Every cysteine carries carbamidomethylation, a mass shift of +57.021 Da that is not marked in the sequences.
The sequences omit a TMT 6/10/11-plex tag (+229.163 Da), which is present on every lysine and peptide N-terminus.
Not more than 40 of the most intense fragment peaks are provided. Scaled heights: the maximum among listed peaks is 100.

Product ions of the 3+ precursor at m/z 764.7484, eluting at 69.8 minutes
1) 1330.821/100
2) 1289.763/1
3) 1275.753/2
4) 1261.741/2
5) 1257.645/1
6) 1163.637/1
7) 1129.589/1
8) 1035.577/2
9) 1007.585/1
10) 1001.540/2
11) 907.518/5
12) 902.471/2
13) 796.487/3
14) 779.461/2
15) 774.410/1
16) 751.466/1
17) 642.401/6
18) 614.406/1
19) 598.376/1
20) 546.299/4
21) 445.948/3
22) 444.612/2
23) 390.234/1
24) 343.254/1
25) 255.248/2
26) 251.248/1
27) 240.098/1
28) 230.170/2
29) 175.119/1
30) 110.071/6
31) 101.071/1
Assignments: 642.401: b4 | 110.071: imm. H | 907.518: b6 | 546.299: y5 | 902.471: y8 | 779.461: b5 | 1035.577: b7 | 230.170: intact tag | 1001.540: y9 | 751.466: a5 | 614.406: a4 | 774.410: y7 | 343.254: b1 | 1163.637: b8 | 390.234: b5^2 | 175.119: y1 | 1007.585: a7 | 101.071: imm. Q | 1129.589: y10 | 1257.645: y11
Sequence: ITPTHQQQQVQLDAQTAR
Confidence: 99%
Precursor mass error: +2.1 ppm
Matched intensity: 27%
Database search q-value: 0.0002
From protein: Toll interacting protein (A0A3Q2G211)
Location: 24-41
Organism: Cyprinodon variegatus
Neutral mass: 2291.223 Da
Residues the ladder does not order: T2-T4, L12-D13, A14-A17

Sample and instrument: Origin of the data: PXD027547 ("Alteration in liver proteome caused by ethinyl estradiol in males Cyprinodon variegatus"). The sample analysed here came from Cyprinodon variegatus. Sample conditions: run type: fraction series; material: liver; sex: male; TMT mix: 5 ethinyl estradiol 100 ng/L pools and 5 solvent control (DMSO) pools; time: 7 days exposure. Cleaved with trypsin. The measurements were made on LTQ Orbitrap Elite.